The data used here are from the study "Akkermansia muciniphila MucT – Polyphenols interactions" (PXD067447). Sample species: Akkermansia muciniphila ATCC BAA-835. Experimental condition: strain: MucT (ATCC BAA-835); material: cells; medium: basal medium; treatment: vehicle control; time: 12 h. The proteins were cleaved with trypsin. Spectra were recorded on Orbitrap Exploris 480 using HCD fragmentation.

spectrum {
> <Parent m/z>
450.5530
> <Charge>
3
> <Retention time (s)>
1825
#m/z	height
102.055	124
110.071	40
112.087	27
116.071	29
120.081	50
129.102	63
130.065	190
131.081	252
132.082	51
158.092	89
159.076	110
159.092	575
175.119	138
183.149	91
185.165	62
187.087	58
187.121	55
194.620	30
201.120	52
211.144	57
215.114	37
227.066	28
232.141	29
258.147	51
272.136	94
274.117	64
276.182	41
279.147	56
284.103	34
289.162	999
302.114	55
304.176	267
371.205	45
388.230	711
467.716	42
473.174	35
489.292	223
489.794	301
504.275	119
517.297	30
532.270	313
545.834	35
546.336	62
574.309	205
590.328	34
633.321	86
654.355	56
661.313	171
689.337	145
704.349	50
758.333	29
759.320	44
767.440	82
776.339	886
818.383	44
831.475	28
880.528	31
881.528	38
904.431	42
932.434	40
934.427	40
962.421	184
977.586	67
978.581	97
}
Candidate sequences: {"RFPMEDWVGGR": "almost certain"}
Molecular formula: C60H88N18O16S | Calculated mass: 1348.6346 Da | Error: +1.9 ppm | Bonds covered: 9 of 10 | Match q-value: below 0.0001 | Source protein: Glucose-6-phosphate isomerase (pgi, B2UNS2) | Residues: 221-231 | Protein's organism: Akkermansia muciniphila | Observed mass: 1348.637 Da | Stretches of unproven order: R1-F2
Interpreted peaks:
y1+ 175.119
y2+ 232.141
y3+ 289.162
y4+ 388.230
y4++ 194.620
y5+ 574.309
y6+ 689.337
y7+ 818.383
b2+ 304.176
b3++ 201.120
b4+ 532.270
b5+ 661.313
b6+ 776.339
b7+ 962.421
y1-NH3+ 158.092
y2-NH3+ 215.114
y3-NH3+ 272.136
y4-NH3+ 371.205
y5-NH3++ 279.147
b6-H2O+ 758.333
b6-NH3+ 759.320
a2+ 276.182
a4+ 504.275
a5+ 633.321
a7+ 934.427
int(DW-CO) 274.117
int(DW) 302.114
immonium E 102.055
immonium R-NH3 112.087
immonium F 120.081
immonium W 159.092